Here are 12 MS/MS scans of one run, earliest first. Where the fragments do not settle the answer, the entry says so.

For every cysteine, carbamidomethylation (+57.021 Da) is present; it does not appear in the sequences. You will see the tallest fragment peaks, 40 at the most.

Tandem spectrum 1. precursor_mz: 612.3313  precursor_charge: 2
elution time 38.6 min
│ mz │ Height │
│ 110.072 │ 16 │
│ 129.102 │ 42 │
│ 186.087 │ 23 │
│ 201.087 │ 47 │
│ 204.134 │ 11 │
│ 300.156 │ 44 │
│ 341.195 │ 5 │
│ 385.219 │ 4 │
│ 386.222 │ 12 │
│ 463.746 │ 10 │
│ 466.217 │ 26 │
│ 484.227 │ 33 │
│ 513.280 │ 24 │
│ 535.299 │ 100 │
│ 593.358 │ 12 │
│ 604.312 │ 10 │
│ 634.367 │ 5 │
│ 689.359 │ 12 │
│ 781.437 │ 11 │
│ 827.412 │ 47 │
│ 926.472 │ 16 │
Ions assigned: 204.13 -> y2 | 341.20 -> y3 | 535.30 -> y5 | 634.37 -> y6 | 781.44 -> y7 | 186.09 -> b2 | 689.36 -> b6 | 129.10 -> y1-18 | 110.07 -> immonium H
Top candidate: ANEKFVPPHGK
Estimated confidence: 99%
Calculated mass: 1222.6459 Da; Neutral mass: 1222.648 Da

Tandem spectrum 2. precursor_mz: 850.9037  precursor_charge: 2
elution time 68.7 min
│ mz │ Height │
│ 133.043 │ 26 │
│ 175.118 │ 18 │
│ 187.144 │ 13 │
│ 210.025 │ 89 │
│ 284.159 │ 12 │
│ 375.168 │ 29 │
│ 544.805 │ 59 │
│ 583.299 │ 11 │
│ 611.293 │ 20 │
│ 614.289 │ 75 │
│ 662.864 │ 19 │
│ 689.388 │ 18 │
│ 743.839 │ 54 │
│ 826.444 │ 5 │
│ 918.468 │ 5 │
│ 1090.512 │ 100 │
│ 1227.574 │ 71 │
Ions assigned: 175.12 -> y1 | 689.39 -> y7 | 918.47 -> y9 | 1090.51 -> y11 | 1227.57 -> y12 | 614.29 -> y12(2+) | 743.84 -> y14(2+) | 375.17 -> b3 | 611.29 -> b5 | 187.14 -> a2 | 583.30 -> a5 | 133.04 -> immonium C(cam)
Top candidate: TLCVHGDNDSSVAAVR
Estimated confidence: 90%
Calculated mass: 1699.7948 Da; Neutral mass: 1699.793 Da

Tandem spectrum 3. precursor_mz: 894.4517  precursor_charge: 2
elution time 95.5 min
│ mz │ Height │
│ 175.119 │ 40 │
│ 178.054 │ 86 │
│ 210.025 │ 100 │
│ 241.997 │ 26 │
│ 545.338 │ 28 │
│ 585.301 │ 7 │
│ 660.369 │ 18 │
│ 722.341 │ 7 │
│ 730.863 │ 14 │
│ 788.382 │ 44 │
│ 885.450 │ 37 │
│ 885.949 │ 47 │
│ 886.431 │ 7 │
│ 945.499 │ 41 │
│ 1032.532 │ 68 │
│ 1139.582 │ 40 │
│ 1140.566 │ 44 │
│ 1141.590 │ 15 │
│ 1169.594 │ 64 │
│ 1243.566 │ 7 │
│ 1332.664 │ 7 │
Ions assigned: 175.12 -> y1 | 545.34 -> y4 | 660.37 -> y5 | 945.50 -> y8 | 1032.53 -> y9 | 1169.59 -> y10 | 585.30 -> y10(2+) | 1332.66 -> y11 | 730.86 -> y12(2+) | 788.38 -> y13(2+) | 1243.57 -> b11 | 722.34 -> y12-17(2+) | 885.45 -> p-18(2+) | 885.95 -> p-17(2+)
Top candidate: VLDQYHSGLDDIKER
Estimated confidence: 99%
Calculated mass: 1786.8850 Da; Neutral mass: 1786.889 Da

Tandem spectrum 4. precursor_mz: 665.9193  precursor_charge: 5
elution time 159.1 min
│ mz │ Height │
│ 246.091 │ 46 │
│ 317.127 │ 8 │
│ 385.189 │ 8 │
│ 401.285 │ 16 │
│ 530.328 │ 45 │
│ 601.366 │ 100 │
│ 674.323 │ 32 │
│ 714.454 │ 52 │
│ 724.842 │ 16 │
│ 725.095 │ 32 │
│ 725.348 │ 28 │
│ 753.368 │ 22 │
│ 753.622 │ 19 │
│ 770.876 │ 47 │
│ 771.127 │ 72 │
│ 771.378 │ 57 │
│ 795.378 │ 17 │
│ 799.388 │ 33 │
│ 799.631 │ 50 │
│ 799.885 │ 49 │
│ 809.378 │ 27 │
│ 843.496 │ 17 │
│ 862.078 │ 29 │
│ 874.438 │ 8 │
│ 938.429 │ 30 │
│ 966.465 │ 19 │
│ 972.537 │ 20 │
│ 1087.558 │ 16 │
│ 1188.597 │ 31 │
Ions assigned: 401.29 -> y3 | 530.33 -> y4 | 601.37 -> y5 | 714.45 -> y6 | 843.50 -> y7 | 972.54 -> y8 | 1087.56 -> y9 | 1188.60 -> y10 | 246.09 -> b2 | 317.13 -> b3 | 725.35 -> b7-18
Top candidate: MNALNQAHCEACRADAPKVTDEELAELIR
Estimated confidence: 90%
Calculated mass: 3324.5649 Da; Neutral mass: 3324.560 Da

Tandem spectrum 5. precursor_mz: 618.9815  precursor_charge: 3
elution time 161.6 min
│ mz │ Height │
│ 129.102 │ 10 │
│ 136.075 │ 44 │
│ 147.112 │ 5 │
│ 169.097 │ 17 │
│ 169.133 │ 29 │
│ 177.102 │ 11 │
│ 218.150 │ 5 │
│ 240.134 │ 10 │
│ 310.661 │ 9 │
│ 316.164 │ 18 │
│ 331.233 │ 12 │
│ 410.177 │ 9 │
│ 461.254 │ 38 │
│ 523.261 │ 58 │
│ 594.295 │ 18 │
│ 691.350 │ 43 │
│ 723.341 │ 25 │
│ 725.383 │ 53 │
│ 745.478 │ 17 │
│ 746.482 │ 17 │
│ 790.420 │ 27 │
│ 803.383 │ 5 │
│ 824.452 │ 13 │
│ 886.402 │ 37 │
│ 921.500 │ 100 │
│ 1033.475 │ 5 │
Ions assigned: 147.11 -> y1 | 725.38 -> y7 | 824.45 -> y8 | 921.50 -> y9 | 461.25 -> y9(2+) | 803.38 -> b8 | 129.10 -> y1-18 | 240.13 -> b3-18 | 169.10 -> int PA | 316.16 -> int PAF | 136.08 -> immonium Y
Top candidate: GTVETPAFMPVGTYGTVK
Estimated confidence: 90%
Calculated mass: 1853.9233 Da; Neutral mass: 1853.923 Da

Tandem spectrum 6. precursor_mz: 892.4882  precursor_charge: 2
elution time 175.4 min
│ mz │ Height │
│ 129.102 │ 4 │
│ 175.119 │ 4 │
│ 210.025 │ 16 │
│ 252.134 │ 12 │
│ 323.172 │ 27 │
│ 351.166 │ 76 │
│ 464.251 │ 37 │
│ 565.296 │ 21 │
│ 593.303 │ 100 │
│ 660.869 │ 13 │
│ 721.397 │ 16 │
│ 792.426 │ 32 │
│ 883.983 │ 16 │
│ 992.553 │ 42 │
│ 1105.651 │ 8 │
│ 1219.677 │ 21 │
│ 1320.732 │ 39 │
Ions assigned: 175.12 -> y1 | 593.30 -> y5 | 721.40 -> y6 | 992.55 -> y9 | 1105.65 -> y10 | 1219.68 -> y11 | 1320.73 -> y12 | 660.87 -> y12(2+) | 351.17 -> b4 | 464.25 -> b5 | 565.30 -> b6 | 792.43 -> b8 | 252.13 -> a3 | 323.17 -> a4 | 883.98 -> p-17(2+)
Top candidate: (pyro)-QPAALTNLTGLKPTYGR
Estimated confidence: 99%
Calculated mass: 1782.9628 Da; Neutral mass: 1782.962 Da

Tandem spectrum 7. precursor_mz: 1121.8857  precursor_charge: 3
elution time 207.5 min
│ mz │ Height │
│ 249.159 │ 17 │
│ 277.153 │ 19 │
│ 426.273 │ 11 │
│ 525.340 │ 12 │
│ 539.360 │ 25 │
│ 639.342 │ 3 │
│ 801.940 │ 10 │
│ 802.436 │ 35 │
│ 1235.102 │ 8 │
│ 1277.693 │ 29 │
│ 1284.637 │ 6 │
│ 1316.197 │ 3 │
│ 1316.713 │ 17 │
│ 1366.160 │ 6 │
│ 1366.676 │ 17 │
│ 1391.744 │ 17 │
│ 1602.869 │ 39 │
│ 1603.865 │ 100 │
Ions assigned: 1277.69 -> y12 | 639.34 -> y12(2+) | 1391.74 -> y13 | 1235.10 -> y24(2+) | 1284.64 -> y25(2+) | 1366.16 -> y26(2+) | 277.15 -> b2 | 249.16 -> a2
Top candidate: LYIDGAYVDAGSDATFEAINPATGEVLAHVQR
Estimated confidence: 60%
Neutral mass: 3362.635 Da

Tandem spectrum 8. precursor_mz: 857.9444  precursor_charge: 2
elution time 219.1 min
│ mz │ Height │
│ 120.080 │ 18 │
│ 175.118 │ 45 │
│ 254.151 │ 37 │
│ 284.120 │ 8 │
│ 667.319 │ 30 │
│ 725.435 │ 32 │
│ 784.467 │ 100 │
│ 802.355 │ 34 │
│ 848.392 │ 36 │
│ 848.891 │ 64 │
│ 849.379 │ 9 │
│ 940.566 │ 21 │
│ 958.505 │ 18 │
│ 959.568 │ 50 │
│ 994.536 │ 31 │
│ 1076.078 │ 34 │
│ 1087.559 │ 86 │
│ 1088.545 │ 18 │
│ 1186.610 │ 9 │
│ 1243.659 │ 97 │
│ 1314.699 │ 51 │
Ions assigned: 175.12 -> y1 | 958.51 -> y8 | 1087.56 -> y9 | 1186.61 -> y10 | 1243.66 -> y11 | 1314.70 -> y12 | 254.15 -> b3-18
Top candidate: GTLEAGVEAELVEELR
Estimated confidence: 90%
Calculated mass: 1713.8785 Da; Neutral mass: 1713.874 Da

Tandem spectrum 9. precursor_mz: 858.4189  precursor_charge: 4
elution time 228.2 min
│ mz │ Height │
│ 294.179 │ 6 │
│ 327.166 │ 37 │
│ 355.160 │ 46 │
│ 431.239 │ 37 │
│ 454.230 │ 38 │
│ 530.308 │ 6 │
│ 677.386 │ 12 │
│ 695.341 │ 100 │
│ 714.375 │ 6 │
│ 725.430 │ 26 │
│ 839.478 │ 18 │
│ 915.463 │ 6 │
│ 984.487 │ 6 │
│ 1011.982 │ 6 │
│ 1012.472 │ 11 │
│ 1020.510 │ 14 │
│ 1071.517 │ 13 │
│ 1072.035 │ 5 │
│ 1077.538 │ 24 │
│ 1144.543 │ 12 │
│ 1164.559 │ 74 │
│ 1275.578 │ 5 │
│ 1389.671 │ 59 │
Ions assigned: 294.18 -> y2 | 431.24 -> y3 | 530.31 -> y4 | 677.39 -> y5 | 1020.51 -> y8 | 1077.54 -> y9 | 1164.56 -> y10 | 1389.67 -> y12 | 695.34 -> y12(2+) | 1275.58 -> b11 | 1012.47 -> b18-18(2+) | 327.17 -> int TPQ
Top candidate: (pyro)-QSGTVKWFNDEKGYGFITPQSGDDLFVHFK
Estimated confidence: 90%
Calculated mass: 3429.6306 Da; Neutral mass: 3429.646 Da

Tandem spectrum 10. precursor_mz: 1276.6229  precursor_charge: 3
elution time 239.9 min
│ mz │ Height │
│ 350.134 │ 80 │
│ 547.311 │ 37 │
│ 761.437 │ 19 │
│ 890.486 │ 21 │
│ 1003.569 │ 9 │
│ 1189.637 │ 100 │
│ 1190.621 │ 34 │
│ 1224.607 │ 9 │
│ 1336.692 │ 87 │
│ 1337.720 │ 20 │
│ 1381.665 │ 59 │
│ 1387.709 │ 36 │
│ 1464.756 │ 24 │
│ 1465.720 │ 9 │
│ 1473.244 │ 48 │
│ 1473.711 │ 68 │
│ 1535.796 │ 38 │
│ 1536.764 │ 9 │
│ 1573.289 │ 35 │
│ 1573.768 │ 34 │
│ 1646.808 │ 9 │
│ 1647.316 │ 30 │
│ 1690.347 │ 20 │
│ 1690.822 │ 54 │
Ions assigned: 547.31 -> y5 | 761.44 -> y7 | 890.49 -> y8 | 1003.57 -> y9 | 1189.64 -> y11 | 1336.69 -> y12 | 1464.76 -> y13 | 1535.80 -> y14 | 1473.24 -> y29(2+) | 1573.29 -> y31(2+) | 1646.81 -> y32(2+) | 1690.35 -> y33(2+) | 350.13 -> b3 | 1381.67 -> b13 | 1647.32 -> y32(2+) M+1
Top candidate: AYDVSFSLGDGLRPGSIADANDAAQFGELETLGELTK
Estimated confidence: 90%
Calculated mass: 3826.8537 Da; Neutral mass: 3826.847 Da

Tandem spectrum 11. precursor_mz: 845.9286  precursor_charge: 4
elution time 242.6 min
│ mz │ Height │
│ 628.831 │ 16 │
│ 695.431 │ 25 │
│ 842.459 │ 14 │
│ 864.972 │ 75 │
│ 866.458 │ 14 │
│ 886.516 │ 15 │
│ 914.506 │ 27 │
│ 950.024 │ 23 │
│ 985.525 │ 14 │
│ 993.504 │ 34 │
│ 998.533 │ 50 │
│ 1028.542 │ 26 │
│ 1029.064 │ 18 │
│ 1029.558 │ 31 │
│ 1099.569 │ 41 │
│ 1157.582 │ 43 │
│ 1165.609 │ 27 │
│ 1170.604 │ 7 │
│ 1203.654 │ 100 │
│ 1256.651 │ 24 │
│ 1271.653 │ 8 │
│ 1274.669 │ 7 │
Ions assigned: 993.50 -> y9 | 1203.65 -> y11 | 842.46 -> b8 | 1028.54 -> b9 | 1157.58 -> b10 | 1256.65 -> b11 | 628.83 -> b11(2+)
Top candidate: KLIAETDAWEVVTFEDASTAPISYMRPVAAV
Estimated confidence: 60%
Neutral mass: 3379.685 Da

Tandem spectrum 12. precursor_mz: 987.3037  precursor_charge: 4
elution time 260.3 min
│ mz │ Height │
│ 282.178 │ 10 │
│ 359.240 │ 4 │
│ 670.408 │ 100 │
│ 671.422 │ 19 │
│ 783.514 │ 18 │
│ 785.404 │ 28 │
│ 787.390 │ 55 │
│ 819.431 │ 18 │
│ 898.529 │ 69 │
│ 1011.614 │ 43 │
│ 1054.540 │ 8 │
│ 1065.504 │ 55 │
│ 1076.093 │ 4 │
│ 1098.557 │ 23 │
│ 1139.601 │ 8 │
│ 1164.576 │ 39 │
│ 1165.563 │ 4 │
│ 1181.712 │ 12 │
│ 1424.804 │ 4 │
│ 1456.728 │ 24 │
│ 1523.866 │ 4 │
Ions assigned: 359.24 -> y3 | 670.41 -> y6 | 783.51 -> y7 | 898.53 -> y8 | 1011.61 -> y9 | 1181.71 -> y11 | 1076.09 -> y20(2+) | 282.18 -> b3 | 787.39 -> b8 | 1054.54 -> b11 | 1456.73 -> b15
Top candidate: LAPFGATEPGISSVELLLPLAMTLVEDGLLDLPTLLAR
Estimated confidence: 75%
Next best: LAPFGATEPGISSVELLLPLAMTLVQDGLLDLPTLLAR selected as M+1 - 15%
Neutral mass: 3945.186 Da

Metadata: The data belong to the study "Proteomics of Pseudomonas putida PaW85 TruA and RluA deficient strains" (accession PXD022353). This one is from Pseudomonas putida KT2440. Proteins were digested with trypsin. What were the spectra measured on? LTQ Orbitrap XL.